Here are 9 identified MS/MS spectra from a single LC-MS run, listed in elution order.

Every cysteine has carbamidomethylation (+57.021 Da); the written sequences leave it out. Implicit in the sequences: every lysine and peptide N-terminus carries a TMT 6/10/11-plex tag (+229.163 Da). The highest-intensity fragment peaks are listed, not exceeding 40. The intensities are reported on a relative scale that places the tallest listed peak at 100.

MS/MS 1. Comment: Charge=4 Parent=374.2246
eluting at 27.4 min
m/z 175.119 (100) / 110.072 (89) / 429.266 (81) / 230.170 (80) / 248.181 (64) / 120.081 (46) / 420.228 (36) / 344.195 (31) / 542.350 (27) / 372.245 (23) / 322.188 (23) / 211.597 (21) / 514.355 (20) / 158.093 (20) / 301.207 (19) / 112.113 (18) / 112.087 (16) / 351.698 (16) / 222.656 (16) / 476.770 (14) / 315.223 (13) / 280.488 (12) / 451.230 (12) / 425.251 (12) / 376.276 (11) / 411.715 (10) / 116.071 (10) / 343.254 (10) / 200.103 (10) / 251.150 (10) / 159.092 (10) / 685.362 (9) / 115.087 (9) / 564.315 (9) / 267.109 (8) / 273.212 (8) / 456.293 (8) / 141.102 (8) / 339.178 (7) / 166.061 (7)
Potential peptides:
  AAGLLHEELRR (99%)
Matched peaks:
ion	m/z
y1 +R	175.119
y3^2+ +LR	222.656
y5^2+ +EE	351.698
y6^2+ +H	420.228
y6^3+	280.488
y7^2+ +L	476.770
b1 +A	301.207
b2 +A	372.245
b3 +G	429.266
b4 +L	542.350
y1-NH3	158.093
y5-NH3	685.362
y6-NH3^2+	411.715
a1	273.212
a4	514.355
int(LH)	251.150
int(HE)	267.109
Imm-H	110.072
Imm-R-NH3	112.087
intact tag	230.170

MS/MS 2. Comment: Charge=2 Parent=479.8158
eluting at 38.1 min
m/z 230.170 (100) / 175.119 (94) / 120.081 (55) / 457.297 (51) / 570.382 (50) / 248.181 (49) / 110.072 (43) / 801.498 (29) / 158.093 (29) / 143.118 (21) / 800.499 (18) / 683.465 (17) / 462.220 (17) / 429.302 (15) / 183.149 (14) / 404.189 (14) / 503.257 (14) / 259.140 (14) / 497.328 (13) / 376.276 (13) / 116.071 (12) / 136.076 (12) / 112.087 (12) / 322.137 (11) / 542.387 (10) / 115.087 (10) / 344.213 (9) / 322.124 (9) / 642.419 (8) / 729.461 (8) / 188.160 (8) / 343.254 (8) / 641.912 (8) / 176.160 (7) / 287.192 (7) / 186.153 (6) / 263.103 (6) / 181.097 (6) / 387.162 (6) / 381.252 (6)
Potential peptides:
  GGLILTR (99%)
Matched peaks:
ion	m/z
y1 +R	175.119
b1 +G	287.192
b2 +G	344.213
b3 +L	457.297
b4 +I	570.382
b5 +L	683.465
y1-NH3	158.093
y2-NH3	259.140
a3	429.302
a4	542.387
Imm-R-NH3	112.087
intact tag	230.170

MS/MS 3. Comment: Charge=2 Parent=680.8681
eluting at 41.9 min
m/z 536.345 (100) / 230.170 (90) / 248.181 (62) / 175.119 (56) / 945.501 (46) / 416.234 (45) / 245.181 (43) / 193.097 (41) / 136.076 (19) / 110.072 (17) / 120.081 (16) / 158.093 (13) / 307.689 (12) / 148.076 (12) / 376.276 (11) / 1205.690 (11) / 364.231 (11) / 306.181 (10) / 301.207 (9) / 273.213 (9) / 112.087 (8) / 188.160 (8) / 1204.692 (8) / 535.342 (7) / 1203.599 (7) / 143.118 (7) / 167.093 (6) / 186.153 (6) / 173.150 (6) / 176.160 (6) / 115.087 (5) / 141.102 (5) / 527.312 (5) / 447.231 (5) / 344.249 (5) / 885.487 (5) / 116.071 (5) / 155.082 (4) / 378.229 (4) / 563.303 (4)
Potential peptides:
  ADPLTSAVSDR (90%)
Matched peaks:
ion	m/z
y1 +R	175.119
y9	945.501
b1 +A	301.207
b2 +D	416.234
b7	885.487
y1-NH3	158.093
a1	273.213
Imm-R-NH3	112.087
intact tag	230.170

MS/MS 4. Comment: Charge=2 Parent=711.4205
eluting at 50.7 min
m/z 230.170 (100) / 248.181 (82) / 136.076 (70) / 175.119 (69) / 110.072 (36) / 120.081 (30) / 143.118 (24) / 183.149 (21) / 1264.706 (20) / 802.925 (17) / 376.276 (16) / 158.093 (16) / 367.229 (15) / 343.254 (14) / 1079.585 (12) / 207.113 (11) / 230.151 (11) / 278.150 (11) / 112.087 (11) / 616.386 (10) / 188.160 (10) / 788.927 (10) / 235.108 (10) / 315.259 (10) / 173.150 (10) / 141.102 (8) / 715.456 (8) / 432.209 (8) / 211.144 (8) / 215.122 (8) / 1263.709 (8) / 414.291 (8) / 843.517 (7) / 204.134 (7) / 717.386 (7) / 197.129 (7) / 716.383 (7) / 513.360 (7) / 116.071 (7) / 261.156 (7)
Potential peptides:
  LATTVQQIYR (99%)
Matched peaks:
ion	m/z
y1 +R	175.119
y9	1079.585
b1 +L	343.254
b2 +A	414.291
b4 +TT	616.386
b5 +V	715.456
b6 +Q	843.517
y1-NH3	158.093
a1	315.259
Imm-R-NH3	112.087
Imm-Y	136.076
intact tag	230.170

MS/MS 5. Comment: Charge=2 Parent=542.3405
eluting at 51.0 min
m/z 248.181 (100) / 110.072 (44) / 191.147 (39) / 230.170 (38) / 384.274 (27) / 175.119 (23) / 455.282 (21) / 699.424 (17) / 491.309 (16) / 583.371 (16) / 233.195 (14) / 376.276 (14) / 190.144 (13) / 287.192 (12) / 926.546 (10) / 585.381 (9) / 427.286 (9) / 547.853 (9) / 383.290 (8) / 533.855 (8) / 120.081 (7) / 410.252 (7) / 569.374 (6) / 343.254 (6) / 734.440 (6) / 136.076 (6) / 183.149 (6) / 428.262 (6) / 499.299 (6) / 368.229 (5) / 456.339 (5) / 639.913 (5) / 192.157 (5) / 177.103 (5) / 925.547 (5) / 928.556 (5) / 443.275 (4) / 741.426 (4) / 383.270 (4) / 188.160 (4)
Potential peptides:
  LLENPLR (90%)
Matched peaks:
ion	m/z
y1 +R	175.119
y4 +NPL	499.299
y6 +LE	741.426
b1 +L	343.254
b2 +L	456.339
b3 +E	585.381
b4 +N	699.424
y3-NH3	368.229
intact tag	230.170

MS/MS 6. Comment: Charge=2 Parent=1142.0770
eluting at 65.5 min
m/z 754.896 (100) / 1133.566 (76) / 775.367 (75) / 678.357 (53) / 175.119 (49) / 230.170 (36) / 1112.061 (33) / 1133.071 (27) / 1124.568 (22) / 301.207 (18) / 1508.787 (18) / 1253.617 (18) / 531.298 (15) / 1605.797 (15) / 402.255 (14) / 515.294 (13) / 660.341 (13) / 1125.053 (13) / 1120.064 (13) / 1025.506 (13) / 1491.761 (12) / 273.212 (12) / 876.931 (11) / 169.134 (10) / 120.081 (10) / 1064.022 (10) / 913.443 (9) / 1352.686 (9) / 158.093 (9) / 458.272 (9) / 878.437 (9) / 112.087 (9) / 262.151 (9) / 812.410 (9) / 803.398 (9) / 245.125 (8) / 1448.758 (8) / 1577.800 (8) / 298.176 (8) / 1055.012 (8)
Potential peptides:
  ATEEDVREVFAEYGPVSR (99%)
Matched peaks:
ion	m/z
y1 +R	175.119
y2 +S	262.151
y4 +PV	458.272
y5 +G	515.294
y6 +Y	678.357
y8 +AE	878.437
y9 +F	1025.506
y10 +V	1124.568
y11 +E	1253.617
y13 +VR	1508.787
y13^2+	754.896
y14^2+ +D	812.410
y15^2+ +E	876.931
b1 +A	301.207
b2 +T	402.255
b3 +E	531.298
b4 +E	660.341
b5 +D	775.367
b12	1605.797
b12^2+	803.398
b14^2+ +YG	913.443
b17^2+ +PVS	1055.012
y1-NH3	158.093
y2-NH3	245.125
y13-NH3	1491.761
a1	273.212
a12	1577.800
precursor-H2O^2+	1133.071
precursor-NH3^2+	1133.566
Imm-R-NH3	112.087
Imm-F	120.081
intact tag	230.170

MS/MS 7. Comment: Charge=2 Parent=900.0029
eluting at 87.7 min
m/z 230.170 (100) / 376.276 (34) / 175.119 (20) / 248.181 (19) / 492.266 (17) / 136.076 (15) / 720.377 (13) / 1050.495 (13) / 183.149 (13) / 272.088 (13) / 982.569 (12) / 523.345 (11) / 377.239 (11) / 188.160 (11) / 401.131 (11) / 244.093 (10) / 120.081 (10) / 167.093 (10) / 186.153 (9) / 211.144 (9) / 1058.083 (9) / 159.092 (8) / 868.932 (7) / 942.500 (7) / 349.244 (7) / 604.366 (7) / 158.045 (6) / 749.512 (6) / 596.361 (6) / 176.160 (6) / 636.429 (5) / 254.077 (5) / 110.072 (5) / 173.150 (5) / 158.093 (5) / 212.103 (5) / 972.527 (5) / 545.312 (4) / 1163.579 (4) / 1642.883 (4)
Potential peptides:
  FDLDSQDLLFK (99%)
Matched peaks:
ion	m/z
y1 +K	376.276
y2 +F	523.345
y3 +L	636.429
y4 +L	749.512
b1 +F	377.239
b2 +D	492.266
b4 +LD	720.377
b7 +SQD	1050.495
b8 +L	1163.579
a1	349.244
Imm-F	120.081
intact tag	230.170

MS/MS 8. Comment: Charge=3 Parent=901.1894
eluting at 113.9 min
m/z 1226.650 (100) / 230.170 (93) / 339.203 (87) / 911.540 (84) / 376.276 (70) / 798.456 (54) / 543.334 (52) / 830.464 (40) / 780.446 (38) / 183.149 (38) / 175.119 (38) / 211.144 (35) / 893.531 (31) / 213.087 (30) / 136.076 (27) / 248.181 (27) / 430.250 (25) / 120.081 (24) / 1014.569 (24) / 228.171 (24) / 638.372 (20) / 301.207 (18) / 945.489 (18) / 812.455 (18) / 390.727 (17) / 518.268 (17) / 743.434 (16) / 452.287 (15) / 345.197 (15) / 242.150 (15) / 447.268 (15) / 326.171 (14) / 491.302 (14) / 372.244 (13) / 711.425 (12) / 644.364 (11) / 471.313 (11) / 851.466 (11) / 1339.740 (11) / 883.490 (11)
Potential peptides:
  AELPASLPLQLLPDIAAQLSQQR (99%)
Matched peaks:
ion	m/z
y1 +R	175.119
y4 +SQQ	518.268
y9	1014.569
y11 +PD	1226.650
y12 +L	1339.740
b1 +A	301.207
b2 +E	430.250
b3 +L	543.334
b5 +PA	711.425
b6 +S	798.456
b7 +L	911.540
b6-H2O	780.446
b7-H2O	893.531
int(LP-CO)	183.149
int(LP)	211.144
int(PD)	213.087
int(LQ)	242.150
int(LPD)	326.171
int(PLQ)	339.203
int(LPLQ)	452.287
intact tag	230.170

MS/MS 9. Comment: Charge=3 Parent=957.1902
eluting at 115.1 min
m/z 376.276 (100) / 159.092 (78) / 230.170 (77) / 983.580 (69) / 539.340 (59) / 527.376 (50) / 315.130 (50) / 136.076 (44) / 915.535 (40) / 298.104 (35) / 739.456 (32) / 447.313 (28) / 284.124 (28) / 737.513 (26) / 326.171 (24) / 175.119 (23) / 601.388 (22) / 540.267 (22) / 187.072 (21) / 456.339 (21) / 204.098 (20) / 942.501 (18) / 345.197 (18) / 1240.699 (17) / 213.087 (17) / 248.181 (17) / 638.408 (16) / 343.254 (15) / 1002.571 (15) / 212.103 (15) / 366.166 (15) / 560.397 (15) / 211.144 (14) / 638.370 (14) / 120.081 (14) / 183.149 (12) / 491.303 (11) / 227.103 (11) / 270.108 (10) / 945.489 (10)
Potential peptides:
  LIAPLMDWAAQTYADQLTVYK (99%)
Matched peaks:
ion	m/z
y1 +K	376.276
y2 +Y	539.340
y3 +V	638.408
y4 +T	739.456
b1 +L	343.254
b2 +I	456.339
b3 +A	527.376
b5 +PL	737.513
b7 +MD	983.580
b9 +WA	1240.699
int(PL-CO)	183.149
int(AD)	187.072
int(PL)	211.144
int(ADQ)	315.130
Imm-Y	136.076
Imm-W	159.092
intact tag	230.170

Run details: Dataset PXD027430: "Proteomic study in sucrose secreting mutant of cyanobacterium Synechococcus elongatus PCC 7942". The analysed material came from Synechococcus elongatus PCC 7942 = FACHB-805. Protein pellets digested with trypsin in ammonium bicarbonate/trifluoroethanol after TCEP/iodoacetamide; C18 StageTip cleanup; TMT labelling, pooled, SepPak cleanup; nanoLC C18 125 min gradient; Q Exactive HF-X, top-10 HCD. The sample: strain: PCC 7942. Protein cleavage by trypsin.